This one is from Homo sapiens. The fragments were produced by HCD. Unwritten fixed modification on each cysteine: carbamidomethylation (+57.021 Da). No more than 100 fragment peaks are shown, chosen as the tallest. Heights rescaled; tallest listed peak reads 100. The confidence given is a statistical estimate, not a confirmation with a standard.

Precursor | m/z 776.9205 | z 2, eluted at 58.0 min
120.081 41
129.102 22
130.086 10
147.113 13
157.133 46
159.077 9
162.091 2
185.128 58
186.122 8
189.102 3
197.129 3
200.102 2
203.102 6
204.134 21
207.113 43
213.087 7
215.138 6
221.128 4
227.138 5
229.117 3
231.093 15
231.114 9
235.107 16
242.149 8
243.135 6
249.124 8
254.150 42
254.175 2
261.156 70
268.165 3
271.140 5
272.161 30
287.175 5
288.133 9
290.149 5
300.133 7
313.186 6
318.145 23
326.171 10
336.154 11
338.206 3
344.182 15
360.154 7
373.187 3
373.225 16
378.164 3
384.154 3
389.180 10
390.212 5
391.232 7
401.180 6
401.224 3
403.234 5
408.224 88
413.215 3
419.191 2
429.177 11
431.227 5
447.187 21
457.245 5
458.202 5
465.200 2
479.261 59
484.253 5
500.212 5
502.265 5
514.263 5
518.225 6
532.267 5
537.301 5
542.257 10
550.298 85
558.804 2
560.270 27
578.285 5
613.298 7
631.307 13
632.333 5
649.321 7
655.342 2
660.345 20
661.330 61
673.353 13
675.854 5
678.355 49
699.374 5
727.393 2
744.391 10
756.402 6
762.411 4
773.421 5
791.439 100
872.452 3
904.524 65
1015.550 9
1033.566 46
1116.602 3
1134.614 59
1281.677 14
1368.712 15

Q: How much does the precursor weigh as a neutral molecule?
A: From (m/z − 1.00728) × 2 we get 1551.826 Da.

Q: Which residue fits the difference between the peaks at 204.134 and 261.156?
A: The residue mass of glycine (G) is 57.021, which matches the gap of 57.022.

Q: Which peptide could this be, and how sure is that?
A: LASFTELLQAAFGGK 0.99

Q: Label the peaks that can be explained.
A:
| m/z | ion |
|---|---|
| 147.113 | y1 |
| 204.134 | y2 |
| 261.156 | y3 |
| 408.224 | y4 |
| 479.261 | y5 |
| 550.298 | y6 |
| 678.355 | y7 |
| 791.439 | y8 |
| 904.524 | y9 |
| 1033.566 | y10 |
| 1134.614 | y11 |
| 1281.677 | y12 |
| 1368.712 | y13 |
| 185.128 | b2 |
| 272.161 | b3 |
| 649.321 | b6 |
| 129.102 | y1-H2O |
| 130.086 | y1-NH3 |
| 186.122 | y2-H2O |
| 390.212 | y4-H2O |
| 661.330 | y7-NH3 |
| 1015.550 | y10-H2O |
| 1116.602 | y11-H2O |
| 558.804 | y11-H2O 2+ |
| 675.854 | y13-H2O 2+ |
| 254.150 | b3-H2O |
| 502.265 | b5-H2O |
| 631.307 | b6-H2O |
| 744.391 | b7-H2O |
| 157.133 | a2 |
| 159.077 | internal-AS |
| 200.102 | internal-QA |
| 207.113 | internal-SF-CO |
| 215.138 | internal-EL-CO |
| 221.128 | internal-FT-CO |
| 231.114 | internal-FT-H2O |
| 235.107 | internal-SF |
| 242.149 | internal-LQ |
| 243.135 | internal-EL |
| 249.124 | internal-FT |
| 271.140 | internal-QAA |
| 290.149 | internal-AAF |
| 313.186 | internal-LQA |
| 318.145 | internal-SFT-H2O |
| 326.171 | internal-TEL-H2O |
| 336.154 | internal-SFT |
| 344.182 | internal-TEL |
| 360.154 | internal-FTE-H2O |
| 378.164 | internal-FTE |
| 465.200 | internal-SFTE |
| 120.081 | imm. F |